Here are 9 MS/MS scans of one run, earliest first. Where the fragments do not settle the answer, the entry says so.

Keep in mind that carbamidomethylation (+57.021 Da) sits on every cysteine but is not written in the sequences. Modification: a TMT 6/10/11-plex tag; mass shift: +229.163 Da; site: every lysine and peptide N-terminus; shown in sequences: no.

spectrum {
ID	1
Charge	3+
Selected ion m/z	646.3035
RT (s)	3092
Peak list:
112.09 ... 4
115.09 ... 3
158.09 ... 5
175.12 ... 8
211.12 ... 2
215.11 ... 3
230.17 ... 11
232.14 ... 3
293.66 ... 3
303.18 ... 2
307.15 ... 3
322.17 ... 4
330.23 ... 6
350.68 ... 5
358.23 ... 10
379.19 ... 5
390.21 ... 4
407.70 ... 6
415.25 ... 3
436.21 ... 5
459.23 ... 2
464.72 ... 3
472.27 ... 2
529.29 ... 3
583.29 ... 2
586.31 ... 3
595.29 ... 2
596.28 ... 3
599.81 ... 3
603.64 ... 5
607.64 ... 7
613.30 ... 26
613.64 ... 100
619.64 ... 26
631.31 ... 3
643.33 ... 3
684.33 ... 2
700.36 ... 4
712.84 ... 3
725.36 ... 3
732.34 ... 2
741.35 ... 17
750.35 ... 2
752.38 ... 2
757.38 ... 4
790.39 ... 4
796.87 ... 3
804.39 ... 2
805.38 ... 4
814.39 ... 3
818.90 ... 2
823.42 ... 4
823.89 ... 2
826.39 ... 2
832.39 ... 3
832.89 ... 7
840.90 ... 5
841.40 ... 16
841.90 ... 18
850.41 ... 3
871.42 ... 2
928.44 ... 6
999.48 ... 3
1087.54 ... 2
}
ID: QGGGGGGGGGGAARPGS(ph)SAGR
Confidence: 0.98
Peak assignments:
175.12  y1
232.14  y2
303.18  y3
390.21  y4
358.23  b1
415.25  b2
472.27  b3
529.29  b4
586.31  b5
643.33  b6
700.36  b7
757.38  b8
814.39  b9
871.42  b10
928.44  b11
999.48  b12
158.09  y1-NH3
215.11  y2-NH3
459.23  y5-H3PO4
613.30  y7-H3PO4
307.15  y7-H3PO4++
684.33  y18-H3PO4++
712.84  y19-H3PO4++
741.35  y20-H3PO4++
725.36  b17-H3PO4++
804.39  b19-H3PO4++
832.89  b20-H3PO4++
330.23  a1
613.64  parent-H3PO4+++
112.09  immonium R-NH3
230.17  whole tag

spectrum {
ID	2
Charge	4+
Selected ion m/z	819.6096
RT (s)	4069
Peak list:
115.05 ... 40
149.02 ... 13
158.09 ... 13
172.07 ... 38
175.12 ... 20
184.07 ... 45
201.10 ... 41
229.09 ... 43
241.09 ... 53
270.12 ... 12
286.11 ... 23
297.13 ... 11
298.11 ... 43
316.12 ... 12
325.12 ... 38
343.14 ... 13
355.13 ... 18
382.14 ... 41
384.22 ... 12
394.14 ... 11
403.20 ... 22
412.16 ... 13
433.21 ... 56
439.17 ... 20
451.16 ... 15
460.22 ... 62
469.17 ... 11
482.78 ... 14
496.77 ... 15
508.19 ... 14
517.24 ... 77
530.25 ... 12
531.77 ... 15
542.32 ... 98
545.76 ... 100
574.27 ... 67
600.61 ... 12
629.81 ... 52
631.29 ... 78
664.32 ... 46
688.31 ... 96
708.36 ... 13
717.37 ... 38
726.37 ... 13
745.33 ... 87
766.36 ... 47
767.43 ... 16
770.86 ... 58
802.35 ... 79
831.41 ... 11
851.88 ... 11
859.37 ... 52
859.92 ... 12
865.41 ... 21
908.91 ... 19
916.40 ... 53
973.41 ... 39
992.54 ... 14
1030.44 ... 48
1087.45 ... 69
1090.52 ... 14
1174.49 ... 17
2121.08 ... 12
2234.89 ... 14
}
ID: S(ph)RSPQPQPASADGGGGGGGGGGSGGGGGGGGGGGGGGGGR
Confidence: 0.60
Competing matches: SRS(ph)PQPQPASADGGGGGGGGGGSGGGGGGGGGGGGGGGGR (0.35)
Peak assignments (first sequence):
175.12  y1
403.20  y5
460.22  y6
517.24  y7
574.27  y8
631.29  y9
688.31  y10
745.33  y11
802.35  y12
859.37  y13
916.40  y14
973.41  y15
1030.44  y16
1087.45  y17
1174.49  y18
865.41  b5
433.21  b5++
1090.52  b7
545.76  b7++
629.81  b9++
766.36  b12++
851.88  b15++
908.91  b17++
158.09  y1-NH3
542.32  b3-H3PO4
767.43  b5-H3PO4
384.22  b5-H3PO4++
992.54  b7-H3PO4
496.77  b7-H3PO4++
664.32  b10-H2O++
717.37  b12-H3PO4++
831.41  b16-H3PO4++
859.92  b17-H3PO4++
115.05  int GG
172.07  int GGG
229.09  int GGGG

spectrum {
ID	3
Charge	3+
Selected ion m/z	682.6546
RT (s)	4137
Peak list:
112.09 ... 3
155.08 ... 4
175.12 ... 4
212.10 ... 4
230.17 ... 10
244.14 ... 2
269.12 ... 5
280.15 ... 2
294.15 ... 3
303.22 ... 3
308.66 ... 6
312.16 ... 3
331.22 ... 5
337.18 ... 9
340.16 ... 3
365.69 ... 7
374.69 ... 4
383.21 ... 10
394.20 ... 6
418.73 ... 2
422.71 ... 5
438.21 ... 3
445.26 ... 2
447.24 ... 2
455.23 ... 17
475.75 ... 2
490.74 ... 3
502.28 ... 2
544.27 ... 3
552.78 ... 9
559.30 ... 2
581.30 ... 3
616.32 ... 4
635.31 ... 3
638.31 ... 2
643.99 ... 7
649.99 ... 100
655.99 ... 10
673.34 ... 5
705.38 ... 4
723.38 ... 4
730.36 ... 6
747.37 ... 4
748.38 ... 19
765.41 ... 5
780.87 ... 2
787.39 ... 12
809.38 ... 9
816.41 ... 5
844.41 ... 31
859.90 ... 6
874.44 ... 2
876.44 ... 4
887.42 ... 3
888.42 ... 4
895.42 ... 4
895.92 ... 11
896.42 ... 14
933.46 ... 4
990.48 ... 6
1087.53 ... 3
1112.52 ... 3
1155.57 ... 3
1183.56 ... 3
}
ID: TGGGGGGGGGPGGGAPGRPNS(ph)R
Confidence: 0.99
Peak assignments:
175.12  y1
331.22  b1
445.26  b3
502.28  b4
559.30  b5
616.32  b6
673.34  b7
730.36  b8
787.39  b9
844.41  b10
1112.52  b14
1183.56  b15
747.37  b18++
244.14  y2-H3PO4
455.23  y4-H3PO4
765.41  y7-H3PO4
383.21  y7-H3PO4++
418.73  y8-H3PO4++
447.24  y9-H3PO4++
475.75  y10-H3PO4++
552.78  y12-H3PO4++
581.30  y13-H3PO4++
638.31  y15-H3PO4++
780.87  y20-H3PO4++
809.38  y21-H3PO4++
303.22  a1
816.41  a10
1155.57  a15
649.99  parent-H3PO4+++
155.08  int GP
212.10  int PN
269.12  int GGGP
340.16  int PGGGA
112.09  immonium R-NH3
230.17  whole tag

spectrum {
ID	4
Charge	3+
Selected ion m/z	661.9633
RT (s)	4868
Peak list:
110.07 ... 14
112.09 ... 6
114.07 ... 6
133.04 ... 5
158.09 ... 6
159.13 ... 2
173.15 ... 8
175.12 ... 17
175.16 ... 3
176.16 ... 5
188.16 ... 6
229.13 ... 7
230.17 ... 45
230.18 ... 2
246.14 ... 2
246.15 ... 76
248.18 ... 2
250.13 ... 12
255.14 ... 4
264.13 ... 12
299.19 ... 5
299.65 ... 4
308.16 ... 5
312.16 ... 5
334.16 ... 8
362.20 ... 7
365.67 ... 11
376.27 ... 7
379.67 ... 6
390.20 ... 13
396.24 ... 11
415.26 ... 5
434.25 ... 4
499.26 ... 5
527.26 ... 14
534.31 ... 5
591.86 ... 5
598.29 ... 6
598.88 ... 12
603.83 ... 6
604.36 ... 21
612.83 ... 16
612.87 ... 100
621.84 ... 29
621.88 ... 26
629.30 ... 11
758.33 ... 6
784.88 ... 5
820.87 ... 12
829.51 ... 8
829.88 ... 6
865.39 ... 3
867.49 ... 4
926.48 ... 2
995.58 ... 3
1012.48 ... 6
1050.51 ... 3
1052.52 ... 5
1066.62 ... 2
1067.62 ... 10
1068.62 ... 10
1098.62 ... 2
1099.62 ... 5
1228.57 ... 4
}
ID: CHACVGGTS(ph)VREDAR
Confidence: 0.50
Competing matches: CHACVGGT(ph)SVREDAR (0.40)
Peak assignments (first sequence):
175.12  y1
246.15  y2
390.20  b1
527.26  b2
264.13  b2++
598.29  b3
299.65  b3++
758.33  b4
379.67  b4++
158.09  y1-NH3
229.13  y2-NH3
820.87  b13-H3PO4++
362.20  a1
499.26  a2
629.30  parent-H3PO4+++
110.07  immonium H
112.09  immonium R-NH3
133.04  immonium C(cam)
230.17  whole tag

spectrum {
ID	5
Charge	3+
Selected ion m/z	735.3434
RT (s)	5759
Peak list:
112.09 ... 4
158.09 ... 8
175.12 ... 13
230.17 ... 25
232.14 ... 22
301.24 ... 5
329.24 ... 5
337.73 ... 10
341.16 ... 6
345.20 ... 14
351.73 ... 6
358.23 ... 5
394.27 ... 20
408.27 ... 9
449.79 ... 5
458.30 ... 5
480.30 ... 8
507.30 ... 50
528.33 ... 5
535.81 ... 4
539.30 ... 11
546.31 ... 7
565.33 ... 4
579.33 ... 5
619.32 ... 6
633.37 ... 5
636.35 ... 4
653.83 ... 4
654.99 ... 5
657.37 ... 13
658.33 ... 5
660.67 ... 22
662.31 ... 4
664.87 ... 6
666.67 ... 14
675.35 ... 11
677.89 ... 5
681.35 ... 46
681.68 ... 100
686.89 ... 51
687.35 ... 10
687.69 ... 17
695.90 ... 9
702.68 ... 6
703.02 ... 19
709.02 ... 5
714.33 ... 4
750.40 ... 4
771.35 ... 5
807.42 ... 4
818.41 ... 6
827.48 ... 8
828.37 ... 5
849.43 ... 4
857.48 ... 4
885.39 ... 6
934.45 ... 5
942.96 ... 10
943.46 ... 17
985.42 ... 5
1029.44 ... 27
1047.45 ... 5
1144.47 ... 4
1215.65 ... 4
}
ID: DKLM(ox)DGSGGGGGGGGGGT(ph)GR
Confidence: 0.98
Peak assignments:
175.12  y1
232.14  y2
345.20  b1
351.73  b2++
408.27  b3++
539.30  b5++
158.09  y1-NH3
714.33  y10-H3PO4
771.35  y11-H3PO4
828.37  y12-H3PO4
885.39  y13-H3PO4
1029.44  y15-H3PO4
1144.47  y16-H3PO4
702.68  parent-H3PO4+++
112.09  immonium R-NH3
230.17  whole tag

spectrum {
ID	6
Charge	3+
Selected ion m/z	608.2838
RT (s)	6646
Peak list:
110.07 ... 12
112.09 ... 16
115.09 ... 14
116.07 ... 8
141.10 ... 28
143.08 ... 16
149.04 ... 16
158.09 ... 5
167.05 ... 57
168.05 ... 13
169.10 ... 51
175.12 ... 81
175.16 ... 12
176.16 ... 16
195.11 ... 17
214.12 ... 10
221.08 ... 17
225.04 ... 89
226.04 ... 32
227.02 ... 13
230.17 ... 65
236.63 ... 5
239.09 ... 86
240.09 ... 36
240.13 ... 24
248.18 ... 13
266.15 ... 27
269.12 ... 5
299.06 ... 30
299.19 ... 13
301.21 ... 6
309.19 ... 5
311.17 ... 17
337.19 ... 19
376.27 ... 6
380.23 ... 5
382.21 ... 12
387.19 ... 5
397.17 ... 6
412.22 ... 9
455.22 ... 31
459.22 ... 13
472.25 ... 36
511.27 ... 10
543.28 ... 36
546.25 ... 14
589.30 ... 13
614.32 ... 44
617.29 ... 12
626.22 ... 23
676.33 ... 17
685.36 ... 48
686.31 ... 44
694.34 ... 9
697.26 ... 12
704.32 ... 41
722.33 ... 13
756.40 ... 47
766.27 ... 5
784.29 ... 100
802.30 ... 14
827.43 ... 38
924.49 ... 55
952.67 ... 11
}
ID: S(ph)CSASPPAAAAAPAER
Confidence: 0.99
Peak assignments:
175.12  y1
472.25  y4
236.63  y4++
543.28  y5
614.32  y6
685.36  y7
756.40  y8
827.43  y9
924.49  y10
511.27  y11++
397.17  b1
802.30  b5
158.09  y1-NH3
455.22  y4-NH3
459.22  b2-H3PO4
546.25  b3-H3PO4
626.22  b3-H2O
617.29  b4-H3PO4
697.26  b4-H2O
704.32  b5-H3PO4
784.29  b5-H2O
115.09  int AA-CO
141.10  int PA-CO
143.08  int AA
169.10  int PA
195.11  int PP
214.12  int AAA
240.13  int PAA
266.15  int PPA
311.17  int PAAA
337.19  int PPAA
382.21  int PAAAA
112.09  immonium R-NH3
230.17  whole tag

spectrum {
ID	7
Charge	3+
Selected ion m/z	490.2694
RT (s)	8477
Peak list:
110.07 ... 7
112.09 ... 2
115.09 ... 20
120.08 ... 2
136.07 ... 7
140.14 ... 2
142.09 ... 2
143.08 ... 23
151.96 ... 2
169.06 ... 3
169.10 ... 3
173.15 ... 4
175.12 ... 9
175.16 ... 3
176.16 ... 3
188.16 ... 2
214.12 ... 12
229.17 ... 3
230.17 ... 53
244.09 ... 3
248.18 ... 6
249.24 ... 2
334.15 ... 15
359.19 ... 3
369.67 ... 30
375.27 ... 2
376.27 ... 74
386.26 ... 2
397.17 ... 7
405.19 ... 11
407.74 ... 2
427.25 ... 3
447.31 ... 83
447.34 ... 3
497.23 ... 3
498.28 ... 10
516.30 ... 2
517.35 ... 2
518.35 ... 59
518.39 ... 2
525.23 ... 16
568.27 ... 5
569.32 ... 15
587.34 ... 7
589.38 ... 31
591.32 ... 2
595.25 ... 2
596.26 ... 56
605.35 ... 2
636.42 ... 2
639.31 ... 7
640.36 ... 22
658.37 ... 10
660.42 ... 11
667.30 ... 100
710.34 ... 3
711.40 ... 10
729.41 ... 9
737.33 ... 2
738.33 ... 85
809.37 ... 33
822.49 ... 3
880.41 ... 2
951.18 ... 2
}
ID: S(ph)GAAAAAAAAAK
Confidence: 0.99
Peak assignments:
376.27  y1
447.31  y2
518.35  y3
589.38  y4
660.42  y5
397.17  b1
525.23  b3
596.26  b4
667.30  b5
738.33  b6
809.37  b7
880.41  b8
427.25  b3-H3PO4
498.28  b4-H3PO4
569.32  b5-H3PO4
640.36  b6-H3PO4
711.40  b7-H3PO4
497.23  a3
568.27  a4
639.31  a5
710.34  a6
115.09  int AA-CO
143.08  int AA
214.12  int AAA
230.17  whole tag

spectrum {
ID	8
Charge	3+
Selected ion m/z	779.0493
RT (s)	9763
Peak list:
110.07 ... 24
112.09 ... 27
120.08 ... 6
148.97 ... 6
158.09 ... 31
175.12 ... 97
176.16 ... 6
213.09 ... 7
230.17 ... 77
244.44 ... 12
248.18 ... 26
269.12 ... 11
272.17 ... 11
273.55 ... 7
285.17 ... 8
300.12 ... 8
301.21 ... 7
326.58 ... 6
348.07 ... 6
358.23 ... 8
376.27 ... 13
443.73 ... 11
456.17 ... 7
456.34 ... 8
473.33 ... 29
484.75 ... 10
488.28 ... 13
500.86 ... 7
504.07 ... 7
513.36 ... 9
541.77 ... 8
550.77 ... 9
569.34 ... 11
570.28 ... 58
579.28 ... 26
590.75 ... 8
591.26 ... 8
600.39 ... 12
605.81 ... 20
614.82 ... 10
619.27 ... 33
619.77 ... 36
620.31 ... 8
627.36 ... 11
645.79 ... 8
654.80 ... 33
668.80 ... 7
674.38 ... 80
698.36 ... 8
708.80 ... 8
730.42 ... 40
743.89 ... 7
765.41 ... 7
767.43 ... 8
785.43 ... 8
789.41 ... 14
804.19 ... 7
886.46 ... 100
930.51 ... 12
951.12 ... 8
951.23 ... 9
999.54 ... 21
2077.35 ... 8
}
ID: RNS(ph)GGGGGGGGGGVLPDSVLAER
Confidence: 0.90
Peak assignments:
175.12  y1
488.28  y4
674.38  y6
789.41  y7
886.46  y8
443.73  y8++
999.54  y9
590.75  b12++
619.27  b13++
668.80  b14++
158.09  y1-NH3
569.34  b3-H3PO4
285.17  b3-H3PO4++
484.75  b10-H3PO4++
541.77  b12-H3PO4++
570.28  b13-H3PO4++
213.09  int PD
300.12  int PDS
112.09  immonium R-NH3
230.17  whole tag
619.77  b13++ M+1

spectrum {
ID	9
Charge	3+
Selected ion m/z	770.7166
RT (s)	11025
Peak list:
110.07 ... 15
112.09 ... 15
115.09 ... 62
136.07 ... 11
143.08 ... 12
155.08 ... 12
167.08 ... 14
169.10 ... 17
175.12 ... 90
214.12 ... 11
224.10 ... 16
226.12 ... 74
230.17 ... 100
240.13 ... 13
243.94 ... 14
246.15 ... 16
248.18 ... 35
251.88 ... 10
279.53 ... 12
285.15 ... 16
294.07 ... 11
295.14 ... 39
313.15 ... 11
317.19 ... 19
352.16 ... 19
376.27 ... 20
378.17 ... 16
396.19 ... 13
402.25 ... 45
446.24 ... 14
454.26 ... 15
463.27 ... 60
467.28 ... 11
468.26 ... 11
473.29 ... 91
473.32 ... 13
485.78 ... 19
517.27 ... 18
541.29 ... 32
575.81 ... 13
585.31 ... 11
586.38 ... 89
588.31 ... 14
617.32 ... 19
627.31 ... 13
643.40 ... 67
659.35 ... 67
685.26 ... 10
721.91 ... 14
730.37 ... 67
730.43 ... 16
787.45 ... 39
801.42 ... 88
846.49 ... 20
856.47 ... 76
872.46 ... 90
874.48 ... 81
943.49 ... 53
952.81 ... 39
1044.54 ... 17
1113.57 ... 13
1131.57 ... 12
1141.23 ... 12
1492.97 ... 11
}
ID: TAALGSGS(ph)PQSTAAAAAAAEAAR
Confidence: 0.75
Competing matches: TAALGSGSPQS(ph)TAAAAAAAEAAR (0.20)
Peak assignments (first sequence):
175.12  y1
246.15  y2
317.19  y3
446.24  y4
517.27  y5
588.31  y6
659.35  y7
801.42  y9
872.46  y10
943.49  y11
1044.54  y12
1131.57  y13
402.25  b2
473.29  b3
586.38  b4
643.40  b5
730.43  b6
787.45  b7
1113.57  y13-H2O
856.47  b8-H3PO4
115.09  int AA-CO
143.08  int AA
214.12  int AAA
226.12  int PQ
285.15  int AAAA
295.14  int PQS-H2O
313.15  int PQS
112.09  immonium R-NH3
230.17  whole tag

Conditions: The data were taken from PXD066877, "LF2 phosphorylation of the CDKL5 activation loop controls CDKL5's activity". Sample organism: Chlamydomonas reinhardtii. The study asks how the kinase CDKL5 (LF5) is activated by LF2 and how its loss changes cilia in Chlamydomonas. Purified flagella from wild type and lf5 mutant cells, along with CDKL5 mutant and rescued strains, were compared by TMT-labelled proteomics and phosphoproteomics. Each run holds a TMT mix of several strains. Sample conditions: method: TMT 6-plex, Q Exactive Plus. Digestion protease: trypsin. Fragmentation: HCD.